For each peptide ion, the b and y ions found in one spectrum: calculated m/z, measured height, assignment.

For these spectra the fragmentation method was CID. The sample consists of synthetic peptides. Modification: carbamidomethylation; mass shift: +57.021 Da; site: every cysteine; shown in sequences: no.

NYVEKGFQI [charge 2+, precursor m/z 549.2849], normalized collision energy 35
[
    260.160(53) y2
    278.114(421) b2
    346.174(1) b6++
    361.198(2) y6++
    377.182(398) b3
    407.229(11) y3
    410.732(20) y7++
    419.708(10) b7++
    464.250(35) y4
    483.738(408) b8++
    492.263(84) y8++
    506.225(76) b4
    592.345(74) y5
    634.320(42) b5
    691.341(12) b6
    721.388(534) y6
    820.456(999) y7
    838.409(154) b7
    966.468(116) b8
    983.520(6) y8
]

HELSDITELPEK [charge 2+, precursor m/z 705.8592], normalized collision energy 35
[
    267.109(267) b2
    276.155(20) y2
    348.172(1) b6++
    373.208(436) y3
    380.193(60) b3
    415.237(5) y7++
    463.217(2) b8++
    467.225(25) b4
    486.292(336) y4
    516.266(4) y9++
    519.759(2) b9++
    568.285(2) b10++
    572.808(7) y10++
    582.252(176) b5
    615.335(54) y5
    637.330(4) y11++
    695.336(99) b6
    716.383(125) y6
    796.384(51) b7
    829.467(221) y7
    925.426(342) b8
    944.494(110) y8
    1031.526(440) y9
    1038.510(619) b9
    1135.563(13) b10
    1144.610(999) y10
    1264.606(70) b11
    1273.652(335) y11
]

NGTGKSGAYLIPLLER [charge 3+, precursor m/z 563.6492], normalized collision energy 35
[
    172.072(1) b2
    175.119(5) y1
    209.126(1) y3++
    273.119(7) b3
    273.138(7) b6++
    301.648(1) b7++
    304.162(17) y2
    314.195(260) y5++
    330.141(5) b4
    337.167(1) b8++
    370.737(42) y6++
    417.246(46) y3
    418.698(19) b9++
    427.279(13) y7++
    458.236(33) b5
    508.811(26) y8++
    530.330(38) y4
    544.329(22) y9++
    545.268(28) b6
    580.309(18) b12++
    602.289(5) b7
    616.356(6) y11++
    627.382(999) y5
    636.851(25) b13++
    673.326(15) b8
    680.403(29) y12++
    693.393(37) b14++
    708.914(33) y13++
    740.466(83) y6
    757.914(8) b15++
    759.438(31) y14++
    787.949(5) y15++
    836.390(32) b9
    853.551(17) y7
    949.474(172) b10
    1016.614(1) y8
    1062.558(93) b11
    1087.651(1) y9
    1159.611(1) b12
    1385.779(1) b14
]

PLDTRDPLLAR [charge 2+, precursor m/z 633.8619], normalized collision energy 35
[
    211.144(10) b2
    246.156(7) y2
    285.192(1) y5++
    292.164(1) b5++
    326.171(12) b3
    342.706(11) y6++
    349.677(1) b6++
    359.240(7) y3
    398.203(3) b7++
    420.756(9) y7++
    427.219(4) b4
    454.745(10) b8++
    471.280(848) y8++
    511.287(12) b9++
    528.793(44) y9++
    546.806(5) b10++
    569.377(999) y5
    583.320(35) b5
    585.336(12) y10++
    684.404(33) y6
    698.347(779) b6
    795.400(3) b7
    840.505(1) y7
    908.484(18) b8
    941.553(2) y8
    1021.568(23) b9
    1056.580(1) y9
    1092.605(47) b10
    1169.664(1) y10
]

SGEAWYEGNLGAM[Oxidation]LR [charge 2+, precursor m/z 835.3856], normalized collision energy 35
[
    274.103(19) b3
    288.203(55) y2
    345.140(56) b4
    424.226(8) y8++
    435.238(180) y3
    506.276(175) y4
    531.220(243) b5
    563.297(834) y5
    570.279(16) y10++
    663.319(121) y11++
    676.381(365) y6
    694.283(230) b6
    698.838(103) y12++
    763.359(39) y13++
    790.424(143) y7
    823.326(260) b7
    847.445(651) y8
    880.347(44) b8
    976.488(745) y9
    994.390(49) b9
    1107.474(396) b10
    1139.551(999) y10
    1164.496(78) b11
    1235.533(81) b12
    1325.631(189) y11
    1382.568(62) b13
    1396.668(23) y12
    1495.652(63) b14
    1525.710(1) y13
]

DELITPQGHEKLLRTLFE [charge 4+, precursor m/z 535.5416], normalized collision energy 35
[
    245.077(978) b2
    295.129(61) y2
    333.184(4) y5++
    340.546(84) y8+++
    358.161(433) b3
    383.561(11) y9+++
    389.727(44) y6++
    408.213(22) y3
    416.879(21) b11+++
    429.247(28) y10+++
    446.269(61) y7++
    448.254(59) y11+++
    454.574(68) b12+++
    471.245(216) b4
    492.268(65) b13+++
    496.246(23) b9++
    510.316(54) y8++
    544.302(12) b14+++
    572.293(23) b5
    574.837(26) y9++
    615.679(86) b16+++
    624.815(21) b11++
    643.367(28) y10++
    664.702(230) b17+++
    665.362(170) y5
    669.345(52) b6
    671.878(44) y11++
    675.377(40) y17+++
    681.357(73) b12++
    735.907(30) y12++
    778.446(21) y6
    784.433(999) y13++
    797.404(8) b7
    834.957(660) y14++
    854.425(3) b8
    866.473(3) b15++
    891.499(37) y15++
    891.530(37) y7
    948.041(1) y16++
    991.484(1) b9
    996.549(1) b17++
    1012.562(5) y17++
    1019.625(1) y8
    1120.527(1) b10
    1148.667(1) y9
]

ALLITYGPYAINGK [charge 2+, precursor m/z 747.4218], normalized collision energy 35
[
    298.213(155) b3
    318.177(93) y3
    411.297(111) b4
    431.261(80) y4
    491.753(10) y9++
    502.298(40) y5
    512.344(140) b5
    542.277(11) y10++
    598.819(69) y11++
    655.361(194) y12++
    665.362(7) y6
    675.408(351) b6
    732.429(167) b7
    762.414(405) y7
    819.436(999) y8
    829.482(2) b8
    982.499(464) y9
    992.545(19) b9
    1063.582(41) b10
    1083.547(703) y10
    1176.666(94) b11
    1196.631(150) y11
    1290.709(49) b12
    1309.715(18) y12
    1347.731(11) b13
]

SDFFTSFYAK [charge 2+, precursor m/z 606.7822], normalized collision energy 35
[
    203.066(100) b2
    218.150(37) y2
    350.135(339) b3
    381.213(118) y3
    432.219(2) y7++
    497.203(503) b4
    505.753(478) y8++
    528.282(145) y4
    563.266(27) y9++
    615.314(380) y5
    685.283(65) b6
    716.361(999) y6
    832.351(47) b7
    863.430(738) y7
    995.415(72) b8
    1010.498(553) y8
    1066.452(110) b9
    1125.525(3) y9
]

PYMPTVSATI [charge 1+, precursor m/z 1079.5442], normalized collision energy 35
[
    304.187(2) y3
    391.219(4) y4
    392.164(130) b3
    489.217(22) b4
    490.287(18) y5
    590.264(93) b5
    591.335(9) y6
    688.388(999) y7
    689.333(635) b6
    776.365(181) b7
    819.428(413) y8
    847.402(369) b8
    948.450(411) b9
    982.491(12) y9
]

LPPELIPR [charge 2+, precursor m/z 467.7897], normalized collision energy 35
[
    175.119(4) y1
    211.144(220) b2
    249.674(1) y4++
    272.172(42) y2
    308.197(7) b3
    314.195(1) y5++
    362.721(348) y6++
    385.256(35) y3
    411.248(711) y7++
    437.239(15) b4
    498.340(29) y4
    550.324(37) b5
    627.382(23) y5
    663.408(44) b6
    724.435(999) y6
    760.460(3) b7
    821.488(13) y7
]

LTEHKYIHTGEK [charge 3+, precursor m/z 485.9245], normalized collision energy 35
[
    138.581(2) y2++
    147.113(103) y1
    167.092(5) y3++
    215.139(58) b2
    241.124(17) b4++
    276.155(19) y2
    286.145(68) y5++
    305.171(35) b5++
    333.177(57) y3
    342.687(20) y6++
    344.182(10) b3
    386.703(50) b6++
    424.219(293) y7++
    434.225(241) y4
    443.245(492) b7++
    511.775(185) b8++
    556.796(424) y9++
    562.298(40) b9++
    571.283(206) y5
    590.809(116) b10++
    609.336(75) b5
    621.317(411) y10++
    655.330(999) b11++
    671.841(392) y11++
    684.367(62) y6
    772.399(19) b6
    847.431(73) y7
    885.483(36) b7
    975.526(28) y8
    1022.542(2) b8
]

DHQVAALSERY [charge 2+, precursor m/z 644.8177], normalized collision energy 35
[
    182.081(4) y1
    253.093(525) b2
    276.132(8) b5++
    334.174(8) y5++
    338.182(81) y2
    368.193(9) b7++
    381.152(419) b3
    411.709(11) b8++
    454.745(21) y8++
    467.225(91) y3
    476.230(19) b9++
    480.220(345) b4
    518.775(48) y9++
    551.257(266) b5
    554.257(865) y4
    554.281(865) b10++
    587.304(409) y10++
    622.294(318) b6
    667.341(320) y5
    735.378(251) b7
    738.378(505) y6
    809.415(999) y7
    822.410(75) b8
    908.484(737) y8
    951.453(24) b9
    1036.542(681) y9
    1107.554(6) b10
    1173.601(1) y10
]

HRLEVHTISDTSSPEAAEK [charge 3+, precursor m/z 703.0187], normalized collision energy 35
[
    204.129(16) b3++
    209.618(3) y4++
    274.140(8) y5++
    276.155(74) y2
    294.167(93) b2
    318.185(11) b5++
    322.666(7) y6++
    347.193(69) y3
    366.182(19) y7++
    386.714(374) b6++
    407.251(72) b3
    418.230(161) y4
    437.238(642) b7++
    460.222(25) y9++
    493.780(531) b8++
    536.294(575) b4
    537.296(450) b9++
    547.272(25) y5
    561.251(8) y11++
    594.810(999) b10++
    635.362(291) b5
    644.325(384) y6
    645.333(400) b11++
    668.317(193) y13++
    688.849(238) b12++
    731.357(341) y7
    732.365(295) b13++
    736.847(89) y14++
    772.421(226) b6
    780.892(10) b14++
    786.381(267) y15++
    818.389(410) y8
    845.413(202) b15++
    850.902(21) y16++
    873.469(69) b7
    880.932(146) b16++
    907.444(171) y17++
    916.450(267) b17++
    919.437(510) y9
    980.972(246) b18++
    985.495(13) y18++
    986.553(58) b8
    1034.464(299) y10
    1073.585(10) b9
    1121.496(986) y11
    1188.612(24) b10
    1234.580(205) y12
    1289.660(4) b11
    1335.627(117) y13
    1463.724(3) b13
    1472.686(1) y14
]

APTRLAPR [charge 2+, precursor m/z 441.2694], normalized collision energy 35
[
    169.097(72) b2
    175.119(346) y1
    228.650(9) y4++
    270.145(39) b3
    270.169(39) b5++
    272.172(350) y2
    305.687(54) b6++
    306.701(185) y5++
    343.209(316) y3
    354.214(36) b7++
    357.224(169) y6++
    405.751(291) y7++
    426.246(509) b4
    456.293(673) y4
    539.330(352) b5
    610.367(999) b6
    612.394(51) y5
    707.420(274) b7
    713.442(37) y6
    810.494(3) y7
]